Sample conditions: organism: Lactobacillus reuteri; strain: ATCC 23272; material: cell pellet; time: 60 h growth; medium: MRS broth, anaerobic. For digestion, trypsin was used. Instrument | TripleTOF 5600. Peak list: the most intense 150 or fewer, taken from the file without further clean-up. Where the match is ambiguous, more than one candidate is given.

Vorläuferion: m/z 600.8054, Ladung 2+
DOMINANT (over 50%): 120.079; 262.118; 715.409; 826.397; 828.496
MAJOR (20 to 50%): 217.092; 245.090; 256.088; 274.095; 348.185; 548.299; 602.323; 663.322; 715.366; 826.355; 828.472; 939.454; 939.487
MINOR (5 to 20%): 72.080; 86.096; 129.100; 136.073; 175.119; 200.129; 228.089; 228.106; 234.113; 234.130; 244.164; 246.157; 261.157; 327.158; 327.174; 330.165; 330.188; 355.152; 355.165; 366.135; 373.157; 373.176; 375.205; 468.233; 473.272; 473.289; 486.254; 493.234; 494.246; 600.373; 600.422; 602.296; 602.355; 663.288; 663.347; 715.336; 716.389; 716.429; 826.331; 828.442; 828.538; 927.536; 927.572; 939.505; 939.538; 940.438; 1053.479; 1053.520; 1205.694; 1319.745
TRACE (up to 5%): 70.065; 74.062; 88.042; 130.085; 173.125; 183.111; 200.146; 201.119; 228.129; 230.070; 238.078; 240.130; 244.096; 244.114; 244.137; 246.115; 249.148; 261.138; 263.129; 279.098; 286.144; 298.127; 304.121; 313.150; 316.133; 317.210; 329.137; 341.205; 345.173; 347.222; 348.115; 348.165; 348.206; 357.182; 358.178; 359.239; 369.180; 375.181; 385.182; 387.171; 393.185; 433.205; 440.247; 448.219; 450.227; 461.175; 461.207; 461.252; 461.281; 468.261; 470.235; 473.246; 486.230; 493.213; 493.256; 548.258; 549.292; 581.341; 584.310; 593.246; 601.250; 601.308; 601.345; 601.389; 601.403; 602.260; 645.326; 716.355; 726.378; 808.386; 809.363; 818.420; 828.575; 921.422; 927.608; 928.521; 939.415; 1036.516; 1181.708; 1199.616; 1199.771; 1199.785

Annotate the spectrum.
y(2) +NK (261.157); y(3) +S (348.185); y(4) +L (461.281); y(5) +S (548.299); y(6) +D (663.322); y(7) +Y (826.397); y(8) +I (939.487); y(8)^2 (470.235); y(9) +N (1053.520); b(2) +FN (262.118); b(3) +I (375.205); b(8) (940.438); y(1)-18 (129.100); y(1)-17 (130.085); y(2)-17 (244.137); y(3)-18 (330.188); y(6)-18 (645.326); y(7)-18 (808.386); y(7)-17 (809.363); y(8)-18^2 (461.252); y(9)-17 (1036.516); b(2)-18 (244.114); b(2)-17 (245.090); b(3)-18 (357.182); b(3)-17 (358.178); a(2) (234.130); imm(L/I) (86.096); imm(D) (88.042); imm(F) (120.079); imm(Y) (136.073)

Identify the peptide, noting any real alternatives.
FNIYDSLSNK
Chance of being right: 99%
Other possibilities: none found

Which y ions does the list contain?
y2, y3, y4, y5, y6, y7, y8 and y9.

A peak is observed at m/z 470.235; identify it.
m/z 470.235 is y(8)^2: the last 8 residues (IYDSLSNK), charge 2+.

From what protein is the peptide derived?
dextransucrase (Lreu_1346, A5VL73, Limosilactobacillus reuteri), residues 484 to 493.